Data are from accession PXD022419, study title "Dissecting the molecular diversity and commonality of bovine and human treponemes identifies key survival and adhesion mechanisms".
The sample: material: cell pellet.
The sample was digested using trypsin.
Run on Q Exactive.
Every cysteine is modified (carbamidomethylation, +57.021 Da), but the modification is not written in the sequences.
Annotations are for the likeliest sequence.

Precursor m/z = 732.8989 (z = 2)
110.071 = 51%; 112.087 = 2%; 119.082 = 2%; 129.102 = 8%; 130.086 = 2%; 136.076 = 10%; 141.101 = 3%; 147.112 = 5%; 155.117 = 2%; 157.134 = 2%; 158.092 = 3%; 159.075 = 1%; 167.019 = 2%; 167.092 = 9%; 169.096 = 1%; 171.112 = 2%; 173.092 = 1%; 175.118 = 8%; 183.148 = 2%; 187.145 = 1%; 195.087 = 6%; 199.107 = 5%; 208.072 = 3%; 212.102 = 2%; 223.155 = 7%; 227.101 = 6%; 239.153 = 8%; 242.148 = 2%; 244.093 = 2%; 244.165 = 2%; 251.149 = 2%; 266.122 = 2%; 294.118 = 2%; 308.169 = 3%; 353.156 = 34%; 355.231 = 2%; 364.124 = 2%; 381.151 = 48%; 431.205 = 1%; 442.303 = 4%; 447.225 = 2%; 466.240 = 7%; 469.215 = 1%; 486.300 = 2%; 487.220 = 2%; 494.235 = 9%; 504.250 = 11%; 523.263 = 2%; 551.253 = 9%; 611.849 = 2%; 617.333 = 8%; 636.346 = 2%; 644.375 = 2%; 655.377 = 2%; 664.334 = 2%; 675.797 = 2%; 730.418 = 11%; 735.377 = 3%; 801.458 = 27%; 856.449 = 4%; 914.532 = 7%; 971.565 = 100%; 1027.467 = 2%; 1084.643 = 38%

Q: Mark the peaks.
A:
- y1 +R, 175.118
- y5, 447.225
- y6 +G, 504.250
- y7 +L, 617.333
- y8 +L, 730.418
- y9 +A, 801.458
- y10 +I, 914.532
- y11 +G, 971.565
- y12 +I, 1084.643
- b3 +DAG, 244.093
- b4 +H, 381.151
- b5 +I, 494.235
- b6 +G, 551.253
- b7 +I, 664.334
- b8 +A, 735.377
- y1-NH3, 158.092
- y6-NH3, 487.220
- a2, 159.075
- a4, 353.156
- a5, 466.240
- a6, 523.263
- a7, 636.346
- GH-CO internal, 167.092
- IG internal, 171.112
- GH internal, 195.087
- HI-CO internal, 223.155
- GIA internal, 242.148
- HI internal, 251.149
- AGH internal, 266.122
- GHI internal, 308.169
- IGIA internal, 355.231
- Imm-H, 110.071
- Imm-R-NH3, 112.087

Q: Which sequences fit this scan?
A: DAGHIGIALLGGGTGR, 0.99

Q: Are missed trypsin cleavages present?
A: Missed cleavages: none.

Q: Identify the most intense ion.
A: m/z 971.565 is due to y11, that is, the last 11 residues (GIALLGGGTGR), charge 1+.

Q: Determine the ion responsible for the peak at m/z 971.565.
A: m/z 971.565 is identified as y11, representing the last 11 residues (GIALLGGGTGR), charge 1+.